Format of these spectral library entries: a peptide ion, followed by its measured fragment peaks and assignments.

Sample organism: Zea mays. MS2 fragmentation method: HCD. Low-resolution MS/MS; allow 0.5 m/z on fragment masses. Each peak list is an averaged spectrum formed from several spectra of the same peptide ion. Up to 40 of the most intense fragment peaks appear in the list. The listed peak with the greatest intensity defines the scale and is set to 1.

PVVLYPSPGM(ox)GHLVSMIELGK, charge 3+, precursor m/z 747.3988
129.7|0.116
136.0|0.121 <Imm-Y>
147.1|0.070 <y1+>
169.2|0.746 <a2+>
185.2|0.118
197.1|0.886 <b2+>
204.2|0.215 <y2+>
213.2|0.097
296.2|0.784 <b3+>
297.2|0.094
317.3|0.219 <y3+>
381.4|0.144 <a4+>
409.3|0.362 <b4+>
428.4|0.074 <y4-H2O+>
446.4|0.154 <y4+>
544.5|0.136 <a5+>
572.4|0.111 <b5+>
677.1|0.108
711.1|0.492
712.1|0.082
743.2|0.986 <y14++>
744.0|0.175
754.6|0.087
777.5|0.203 <y7+>
778.5|0.072 <y7+ 13C>
786.6|0.182 <y15++>
791.6|0.100
803.2|0.389
826.2|0.138 <y16-H2O++>
835.2|1.000 <y16++>
836.0|0.232
876.5|0.134 <y8+>
884.7|0.197
892.6|0.078 <b9-H2O+>
916.7|0.417 <y17++>
917.6|0.114
989.7|0.107 <y9+>
1022.8|0.084 <y19++>
1183.7|0.073 <y11+>
1484.8|0.073 <y14+>
Estimated confidence: secure, 99%

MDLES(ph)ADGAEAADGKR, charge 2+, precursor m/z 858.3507
129.1|0.183
174.1|0.368
175.2|0.355 <y1+>
201.2|0.260
289.1|0.720
360.2|1.000 <b3+ or y3+>
367.2|0.205
374.2|0.316
402.2|0.519
475.3|0.213 <y4+>
498.3|0.181
546.3|0.419 <y5+>
565.2|0.200
617.4|0.539 <y6+>
621.1|0.250
629.9|0.263 <y13-H3PO4++>
671.3|0.170
686.6|0.482 <y14-H3PO4++>
687.7|0.254
746.3|0.487 <y7+>
747.2|0.209 <y7+ 13C>
750.5|0.224
772.6|0.236
781.5|0.169
786.5|0.209
799.7|0.174
807.7|0.187
817.6|0.190 <y8+>
821.4|0.218
830.4|0.688
874.5|0.987 <y9+>
875.6|0.196 <y9+ 13C>
879.4|0.279
989.5|0.827 <y10+>
990.5|0.240 <y10+ 13C>
1060.5|0.229 <y11+>
1129.6|0.562 <y12-H3PO4+>
1240.6|0.244
1258.6|0.636 <y13-H3PO4+>
1259.7|0.178 <y13-H3PO4+ 13C>
Estimated confidence: secure, 99%

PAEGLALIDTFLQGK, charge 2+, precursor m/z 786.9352
130.1|0.144
141.5|0.722
169.4|0.920 <b2+>
186.4|0.159
187.3|0.183 <y2-NH3+>
204.4|0.341 <y2+>
242.4|0.152
258.4|0.251
298.4|0.703 <b3+>
314.4|0.223 <y3-H2O+>
315.4|0.311
332.4|0.388 <y3+>
353.4|0.157
355.4|0.730 <b4+>
371.3|0.136
440.4|0.836
445.5|0.395 <y4+>
468.4|0.431 <b5+>
477.4|0.159
511.5|0.322 <a6+>
539.4|0.494 <b6+>
590.5|0.157
592.5|0.227 <y5+>
624.5|0.195 <a7+>
652.5|0.321 <b7+>
693.6|0.449 <y6+>
808.6|0.660 <y7+>
809.6|0.181 <y7+ 13C>
921.6|0.758 <y8+>
922.6|0.246 <y8+ 13C>
1034.7|0.738 <y9+>
1035.7|0.274 <y9+ 13C>
1105.7|1.000 <y10+>
1106.7|0.360 <y10+ 13C>
1218.8|0.150 <y11+>
1275.8|0.345 <y12+>
1276.8|0.156 <y12+ 13C>
1404.9|0.242 <y13+>
1405.8|0.135 <y13+ 13C>
1475.9|0.130 <y14+>
Estimated confidence: secure, 99%